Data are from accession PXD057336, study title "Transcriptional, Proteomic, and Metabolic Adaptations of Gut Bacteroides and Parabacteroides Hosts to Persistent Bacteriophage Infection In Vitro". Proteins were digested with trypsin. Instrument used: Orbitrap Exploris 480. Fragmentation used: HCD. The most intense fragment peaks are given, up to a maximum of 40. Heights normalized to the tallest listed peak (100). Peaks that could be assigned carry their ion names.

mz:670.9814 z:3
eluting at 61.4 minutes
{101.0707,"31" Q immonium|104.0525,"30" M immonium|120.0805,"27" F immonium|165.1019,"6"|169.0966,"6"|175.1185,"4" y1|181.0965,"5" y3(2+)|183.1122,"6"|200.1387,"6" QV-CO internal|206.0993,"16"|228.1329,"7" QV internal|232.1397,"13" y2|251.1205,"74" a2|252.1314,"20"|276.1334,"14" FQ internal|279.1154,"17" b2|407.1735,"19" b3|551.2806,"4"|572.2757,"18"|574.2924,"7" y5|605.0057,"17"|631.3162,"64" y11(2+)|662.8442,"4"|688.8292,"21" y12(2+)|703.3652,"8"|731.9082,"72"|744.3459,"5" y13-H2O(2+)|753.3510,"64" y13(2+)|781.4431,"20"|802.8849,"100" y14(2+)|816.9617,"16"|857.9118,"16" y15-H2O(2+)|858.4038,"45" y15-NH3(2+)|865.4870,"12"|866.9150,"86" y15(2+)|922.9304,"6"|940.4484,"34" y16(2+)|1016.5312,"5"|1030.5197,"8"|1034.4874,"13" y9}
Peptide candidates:
1) MFQVEDARPYAENVEGR	near certain, 99%
Elemental formula: C86H131N25O29S | Theoretical neutral mass: 2009.9265 Da | Precursor error: -2.1 ppm | Bonds covered: 11 of 16